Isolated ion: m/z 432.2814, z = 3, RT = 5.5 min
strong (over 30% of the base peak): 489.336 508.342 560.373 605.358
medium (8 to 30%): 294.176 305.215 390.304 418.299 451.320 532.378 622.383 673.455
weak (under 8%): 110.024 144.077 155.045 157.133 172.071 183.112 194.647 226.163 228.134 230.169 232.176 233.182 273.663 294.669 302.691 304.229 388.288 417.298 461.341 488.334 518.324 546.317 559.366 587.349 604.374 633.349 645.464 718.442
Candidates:
1) [TMTpro]-LAALNGK[TMTpro] [99%]
Modified residues: a TMTpro tag on the N-terminus and a TMTpro tag on K7
Calculated monoisotopic mass: 1293.8266 Da
Backbone bonds with an ion: 6 of 6
Species: Homo sapiens
Neutral mass: 1293.822 Da
Order not shown by the fragments: none
Interpreted peaks: 144.077 [int. NG-28]; 172.071 [int. NG]; 226.163 [y1^2+]; 228.134 [int. LN]; 305.215 [intact tag]; 390.304 [a1]; 418.299 [b1]; 451.320 [y1]; 461.341 [a2]; 489.336 [b2]; 508.342 [y2]; 532.378 [a3]; 560.373 [b3]; 604.374 [y3-18]; 605.358 [y3-17]; 622.383 [y3]; 645.464 [a4]; 673.455 [b4]; 718.442 [y4-17]

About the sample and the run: The material is from Homo sapiens. Sample details: run type: fraction series; material: spinal cord tissue; extract: high-pH reversed-phase peptide fraction; fraction: 28. Proteolysis: trypsin. The fragmentation method was HCD, and the measurements were made on Orbitrap Astral.